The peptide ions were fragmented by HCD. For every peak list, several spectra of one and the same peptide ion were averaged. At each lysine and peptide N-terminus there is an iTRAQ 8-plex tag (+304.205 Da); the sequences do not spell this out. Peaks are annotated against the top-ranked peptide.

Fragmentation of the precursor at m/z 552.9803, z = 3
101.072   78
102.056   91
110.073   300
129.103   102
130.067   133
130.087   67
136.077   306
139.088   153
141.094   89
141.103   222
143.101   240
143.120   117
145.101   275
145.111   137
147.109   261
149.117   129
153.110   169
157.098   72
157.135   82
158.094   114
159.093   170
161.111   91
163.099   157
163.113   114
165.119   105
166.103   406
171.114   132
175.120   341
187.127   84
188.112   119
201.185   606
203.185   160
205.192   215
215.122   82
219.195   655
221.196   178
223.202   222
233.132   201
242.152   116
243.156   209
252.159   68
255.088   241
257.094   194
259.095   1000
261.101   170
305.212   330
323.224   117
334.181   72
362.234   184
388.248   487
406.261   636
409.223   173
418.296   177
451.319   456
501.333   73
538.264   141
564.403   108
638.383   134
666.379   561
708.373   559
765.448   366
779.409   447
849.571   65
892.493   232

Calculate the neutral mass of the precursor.
The neutral mass is 1655.919 Da, from (m/z − 1.00728) × 3.

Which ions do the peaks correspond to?
175.120 y1, 409.223 y3, 538.264 y4, 708.373 y6, 779.409 y7, 892.493 y8, 406.261 b1, 666.379 b3, 765.448 b4, 158.094 y1-NH3, 638.383 a3, 242.152 internal IAG, 102.056 imm(E), 136.077 imm(Y), 305.212 cleaved tag

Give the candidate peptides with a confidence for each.
TPYVIAGLEYAR
Posterior probability: 99%
Alternative assignments: none found

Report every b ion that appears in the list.
b1, b3 and b4.